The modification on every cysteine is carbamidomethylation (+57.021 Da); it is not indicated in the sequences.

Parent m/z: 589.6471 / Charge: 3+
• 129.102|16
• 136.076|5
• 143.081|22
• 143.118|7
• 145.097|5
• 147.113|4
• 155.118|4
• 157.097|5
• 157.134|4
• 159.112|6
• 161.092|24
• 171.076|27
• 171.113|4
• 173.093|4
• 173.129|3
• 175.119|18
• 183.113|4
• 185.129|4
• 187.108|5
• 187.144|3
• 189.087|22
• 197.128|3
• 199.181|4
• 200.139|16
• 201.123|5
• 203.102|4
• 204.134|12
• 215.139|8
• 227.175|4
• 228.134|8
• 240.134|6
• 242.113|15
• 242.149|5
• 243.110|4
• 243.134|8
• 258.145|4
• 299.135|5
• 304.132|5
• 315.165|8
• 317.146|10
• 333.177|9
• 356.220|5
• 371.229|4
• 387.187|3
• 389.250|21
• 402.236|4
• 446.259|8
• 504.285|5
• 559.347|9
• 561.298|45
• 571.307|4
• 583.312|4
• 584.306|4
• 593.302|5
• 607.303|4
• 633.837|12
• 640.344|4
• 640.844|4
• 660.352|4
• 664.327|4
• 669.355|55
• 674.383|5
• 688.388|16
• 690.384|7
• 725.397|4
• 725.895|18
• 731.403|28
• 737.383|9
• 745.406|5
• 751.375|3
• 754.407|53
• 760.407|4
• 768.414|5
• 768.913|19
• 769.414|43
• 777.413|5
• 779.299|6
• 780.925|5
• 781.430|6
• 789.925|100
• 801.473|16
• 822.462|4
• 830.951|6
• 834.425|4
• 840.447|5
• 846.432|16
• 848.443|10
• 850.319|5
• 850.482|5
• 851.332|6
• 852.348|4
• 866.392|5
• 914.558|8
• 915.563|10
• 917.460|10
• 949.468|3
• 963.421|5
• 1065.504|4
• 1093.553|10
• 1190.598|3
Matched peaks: no assignments
Candidate: none found
Precursor neutral mass: 1765.919 Da

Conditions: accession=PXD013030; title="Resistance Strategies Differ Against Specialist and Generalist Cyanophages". Recorded for this sample: organism: Synechococcus; treatment: cyanophage infection. Digested with trypsin. Measured on Q Exactive (HCD).